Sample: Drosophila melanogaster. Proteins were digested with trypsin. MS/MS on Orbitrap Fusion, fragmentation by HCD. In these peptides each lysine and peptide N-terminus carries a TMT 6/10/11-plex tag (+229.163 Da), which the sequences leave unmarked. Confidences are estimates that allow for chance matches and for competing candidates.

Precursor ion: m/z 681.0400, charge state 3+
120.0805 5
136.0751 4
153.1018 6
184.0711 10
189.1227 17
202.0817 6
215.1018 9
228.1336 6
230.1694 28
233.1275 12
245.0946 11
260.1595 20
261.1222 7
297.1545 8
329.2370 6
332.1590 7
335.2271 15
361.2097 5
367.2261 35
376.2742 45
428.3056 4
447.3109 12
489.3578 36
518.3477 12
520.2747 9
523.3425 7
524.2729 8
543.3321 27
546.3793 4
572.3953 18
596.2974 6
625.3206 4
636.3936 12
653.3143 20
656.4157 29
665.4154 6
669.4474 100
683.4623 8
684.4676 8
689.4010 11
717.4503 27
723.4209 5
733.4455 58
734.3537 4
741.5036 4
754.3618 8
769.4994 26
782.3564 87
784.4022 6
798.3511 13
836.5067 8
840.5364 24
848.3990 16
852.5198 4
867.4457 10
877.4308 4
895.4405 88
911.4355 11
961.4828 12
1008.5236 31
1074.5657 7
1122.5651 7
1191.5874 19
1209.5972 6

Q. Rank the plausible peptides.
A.
- MYEELLNSVPM(+15.99)LK, probability 99%

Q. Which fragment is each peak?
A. [(136.0751, "Imm-Y"), (184.0711, "int. NS-H2O"), (202.0817, "int. NS"), (228.1336, "int. LN"), (230.1694, "intact tag"), (245.0946, "int. PM(+15.99)"), (335.2271, "y4-CH4SO^2"), (361.2097, "b1"), (367.2261, "y4^2"), (376.2742, "y1"), (489.3578, "y2"), (524.2729, "b2"), (572.3953, "y3-CH4SO"), (625.3206, "a3"), (636.3936, "y3"), (653.3143, "b3"), (669.4474, "y4-CH4SO"), (733.4455, "y4"), (754.3618, "a4"), (782.3564, "b4"), (867.4457, "a5"), (877.4308, "b5-H2O"), (895.4405, "b5"), (1008.5236, "b6"), (1122.5651, "b7"), (1191.5874, "b8-H2O"), (1209.5972, "b8")]